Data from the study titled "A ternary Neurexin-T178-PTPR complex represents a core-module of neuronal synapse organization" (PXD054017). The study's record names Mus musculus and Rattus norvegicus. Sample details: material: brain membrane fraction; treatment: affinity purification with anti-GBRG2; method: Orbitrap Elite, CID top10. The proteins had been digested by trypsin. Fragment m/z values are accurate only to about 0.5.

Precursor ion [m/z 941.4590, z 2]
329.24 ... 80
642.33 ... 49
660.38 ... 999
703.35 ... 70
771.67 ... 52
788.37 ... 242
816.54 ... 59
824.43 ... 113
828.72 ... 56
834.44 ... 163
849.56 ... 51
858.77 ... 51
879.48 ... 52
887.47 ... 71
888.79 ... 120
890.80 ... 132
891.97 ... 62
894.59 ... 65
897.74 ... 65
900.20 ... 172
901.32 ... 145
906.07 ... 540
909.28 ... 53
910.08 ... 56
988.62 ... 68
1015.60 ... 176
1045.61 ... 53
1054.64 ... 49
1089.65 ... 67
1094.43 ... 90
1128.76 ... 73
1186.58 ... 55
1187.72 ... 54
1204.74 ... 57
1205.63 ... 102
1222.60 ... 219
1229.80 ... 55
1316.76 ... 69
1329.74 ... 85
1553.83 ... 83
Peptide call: M[Oxidation]SPFSSTLNLQPSFPGR
Estimated confidence: 99%
Molecular formula: C83H128N22O26S | Cleavages seen: 8 of 16 | Precursor neutral mass: 1880.903 Da | Residues the ladder does not order: M1-S2, P3-S5, N9-L10, P12-F14, P15-R17
Fragment matches: y3 329.24; y6-H2O 642.33; y6 660.38; y7 788.37; y15(2+) 824.43; b8-H2O 849.56; y9 1015.60; b10 1094.43; y10 1128.76; b11-H2O 1204.74; b11-NH3 1205.63; b11 1222.60; y11 1229.80; y12 1316.76; b14 1553.83